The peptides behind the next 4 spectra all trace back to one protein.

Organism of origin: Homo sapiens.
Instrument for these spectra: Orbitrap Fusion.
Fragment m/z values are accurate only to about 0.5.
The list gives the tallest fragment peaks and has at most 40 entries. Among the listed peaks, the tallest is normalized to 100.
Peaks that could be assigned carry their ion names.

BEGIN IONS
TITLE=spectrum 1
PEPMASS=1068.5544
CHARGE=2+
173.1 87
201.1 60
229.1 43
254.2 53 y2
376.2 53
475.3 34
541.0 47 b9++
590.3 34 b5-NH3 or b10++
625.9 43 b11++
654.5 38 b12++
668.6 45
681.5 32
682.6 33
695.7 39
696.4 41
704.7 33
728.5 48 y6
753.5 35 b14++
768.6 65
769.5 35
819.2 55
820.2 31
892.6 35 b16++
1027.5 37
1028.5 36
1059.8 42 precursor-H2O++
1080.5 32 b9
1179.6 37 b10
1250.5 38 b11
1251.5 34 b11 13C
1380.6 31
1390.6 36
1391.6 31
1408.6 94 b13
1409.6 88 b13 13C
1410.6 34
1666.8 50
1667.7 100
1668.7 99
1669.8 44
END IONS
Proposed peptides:
- R(+10)GHVFEESQVAGTPMFVVK(+8) (confidence 0.99)

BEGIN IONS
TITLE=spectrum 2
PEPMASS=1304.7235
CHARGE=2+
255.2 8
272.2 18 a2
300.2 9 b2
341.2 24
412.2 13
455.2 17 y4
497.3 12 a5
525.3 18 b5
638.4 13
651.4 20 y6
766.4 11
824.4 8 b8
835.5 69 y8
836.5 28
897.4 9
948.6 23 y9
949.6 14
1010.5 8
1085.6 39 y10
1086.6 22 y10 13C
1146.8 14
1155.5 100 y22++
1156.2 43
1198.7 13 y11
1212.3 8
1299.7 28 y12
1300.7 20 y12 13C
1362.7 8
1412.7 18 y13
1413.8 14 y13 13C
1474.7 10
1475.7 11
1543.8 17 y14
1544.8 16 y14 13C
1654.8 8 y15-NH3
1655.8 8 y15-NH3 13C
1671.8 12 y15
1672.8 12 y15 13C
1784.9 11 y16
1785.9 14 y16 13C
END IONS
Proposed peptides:
- WLPAGDALLQMITIHLPSPVTAQK(+8) (confidence 0.99)

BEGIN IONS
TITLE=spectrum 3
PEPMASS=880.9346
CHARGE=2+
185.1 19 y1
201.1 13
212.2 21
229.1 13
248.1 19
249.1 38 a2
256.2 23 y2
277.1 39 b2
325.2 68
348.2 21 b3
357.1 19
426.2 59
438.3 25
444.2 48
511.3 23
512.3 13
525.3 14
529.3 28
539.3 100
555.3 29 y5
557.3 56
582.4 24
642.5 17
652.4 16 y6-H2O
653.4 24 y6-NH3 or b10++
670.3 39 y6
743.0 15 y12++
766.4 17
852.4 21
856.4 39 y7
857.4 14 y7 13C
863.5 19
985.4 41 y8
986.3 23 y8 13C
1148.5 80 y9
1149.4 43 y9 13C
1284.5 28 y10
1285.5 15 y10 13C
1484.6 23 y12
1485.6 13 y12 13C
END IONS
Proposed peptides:
- YLAEK(+8)YEWDVAEAR(+10) (confidence 0.99)

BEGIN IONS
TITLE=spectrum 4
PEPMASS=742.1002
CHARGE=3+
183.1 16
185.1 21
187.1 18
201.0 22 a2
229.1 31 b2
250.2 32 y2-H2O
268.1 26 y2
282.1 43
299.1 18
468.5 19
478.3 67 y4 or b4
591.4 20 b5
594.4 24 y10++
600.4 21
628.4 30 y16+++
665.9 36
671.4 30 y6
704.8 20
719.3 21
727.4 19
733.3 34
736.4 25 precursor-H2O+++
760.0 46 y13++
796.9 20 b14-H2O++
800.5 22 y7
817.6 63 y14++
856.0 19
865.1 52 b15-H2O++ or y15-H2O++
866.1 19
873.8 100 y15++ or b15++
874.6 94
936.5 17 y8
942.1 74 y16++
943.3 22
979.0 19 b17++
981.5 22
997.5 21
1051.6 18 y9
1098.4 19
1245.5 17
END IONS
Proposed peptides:
- LDIK(+8)LDSEDK(+8)DK(+8)EGK(+8)PLLK(+8) (confidence 0.99)

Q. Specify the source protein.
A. Elongation factor 2 (EEF2, P13639).

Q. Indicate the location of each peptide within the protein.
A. LDIKLDSEDKDKEGKPLLK (319-337), WLPAGDALLQMITIHLPSPVTAQK (343-366), YLAEKYEWDVAEAR (634-647), RGHVFEESQVAGTPMFVVK (767-785).

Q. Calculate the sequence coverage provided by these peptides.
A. 76 of 858 amino acid residues (9%).